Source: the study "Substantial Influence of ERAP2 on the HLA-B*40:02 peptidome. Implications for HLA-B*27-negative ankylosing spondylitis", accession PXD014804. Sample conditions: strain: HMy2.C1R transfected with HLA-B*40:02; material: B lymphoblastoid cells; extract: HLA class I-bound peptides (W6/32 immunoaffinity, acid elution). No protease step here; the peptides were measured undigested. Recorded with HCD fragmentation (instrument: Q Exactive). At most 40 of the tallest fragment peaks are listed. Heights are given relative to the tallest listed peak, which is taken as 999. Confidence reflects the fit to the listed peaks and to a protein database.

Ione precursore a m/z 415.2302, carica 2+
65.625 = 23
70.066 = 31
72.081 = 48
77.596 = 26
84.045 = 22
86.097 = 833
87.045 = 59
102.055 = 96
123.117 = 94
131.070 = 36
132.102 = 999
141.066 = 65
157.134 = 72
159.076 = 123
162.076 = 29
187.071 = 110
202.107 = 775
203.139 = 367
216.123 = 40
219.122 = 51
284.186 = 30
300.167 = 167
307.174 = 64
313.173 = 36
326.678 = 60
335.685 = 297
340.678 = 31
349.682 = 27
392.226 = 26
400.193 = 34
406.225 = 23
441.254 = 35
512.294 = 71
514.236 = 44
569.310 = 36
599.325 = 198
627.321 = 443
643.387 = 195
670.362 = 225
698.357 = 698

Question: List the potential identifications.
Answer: {"GEGRGGLAL": "99%"}

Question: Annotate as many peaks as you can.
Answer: y1 132.102, y2 203.139, y7 643.387, b2 187.071, b4 400.193, b6 514.236, b7 627.321, b8 698.357, b8 2+ 349.682, b8-H2O 2+ 340.678, a2 159.076, a7 599.325, a8 670.362, p-H2O 2+ 406.225, imm E-H2O 84.045, imm L/I 86.097, imm E 102.055

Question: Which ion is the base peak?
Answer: The ion y1 accounts for m/z 132.102: the last residue (L), charge 1+.